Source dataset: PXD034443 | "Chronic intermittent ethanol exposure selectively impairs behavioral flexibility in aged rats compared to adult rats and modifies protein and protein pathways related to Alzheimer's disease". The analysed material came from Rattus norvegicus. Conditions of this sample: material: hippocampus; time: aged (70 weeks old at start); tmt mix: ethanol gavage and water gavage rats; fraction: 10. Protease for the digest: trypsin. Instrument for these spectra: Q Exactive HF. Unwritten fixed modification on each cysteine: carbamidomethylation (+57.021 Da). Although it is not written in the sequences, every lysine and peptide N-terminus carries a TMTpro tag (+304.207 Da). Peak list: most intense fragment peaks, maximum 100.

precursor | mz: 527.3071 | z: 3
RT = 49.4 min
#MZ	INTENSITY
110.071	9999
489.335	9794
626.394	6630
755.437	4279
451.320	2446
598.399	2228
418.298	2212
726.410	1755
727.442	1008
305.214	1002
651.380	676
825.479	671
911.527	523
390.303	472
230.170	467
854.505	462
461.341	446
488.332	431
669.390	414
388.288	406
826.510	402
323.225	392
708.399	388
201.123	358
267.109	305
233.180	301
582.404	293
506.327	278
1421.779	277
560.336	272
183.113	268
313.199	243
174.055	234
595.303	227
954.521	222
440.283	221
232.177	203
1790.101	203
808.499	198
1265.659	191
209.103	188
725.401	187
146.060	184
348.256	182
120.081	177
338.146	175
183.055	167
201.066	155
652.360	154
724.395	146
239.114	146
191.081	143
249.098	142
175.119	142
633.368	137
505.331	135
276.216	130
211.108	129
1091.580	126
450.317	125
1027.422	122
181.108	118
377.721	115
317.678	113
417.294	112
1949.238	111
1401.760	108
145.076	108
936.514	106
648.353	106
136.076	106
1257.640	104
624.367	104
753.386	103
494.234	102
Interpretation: LAHEVGW[Dioxidation]K - 90%
PTMs: dioxidation on W7
Chemical formula: C60[13C]14H116N14[15N]4O19
Calculated mass: 1578.9015 Da
Precursor error: -1.3 ppm
Backbone bonds with an ion: 7 of 7
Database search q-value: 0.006
Order not shown by the fragments: none
Labelled peaks:
mz,ion
110.07,immonium H
181.11,internal AH-CO
209.10,internal AH
239.11,internal HE-CO
249.10,internal HE-H2O
267.11,internal HE
305.21,intact tag
338.15,internal AHE
390.30,a1
418.30,b1
451.32,y1
461.34,a2
489.34,b2
598.40,a3
626.39,b3
651.38,y2-H2O
652.36,y2-NH3
669.39,y2
708.40,y3-H2O
726.41,y3
727.44,a4
755.44,b4
825.48,y4
826.51,a5
854.51,b5
911.53,b6
936.51,y5-H2O
954.52,y5
1091.58,y6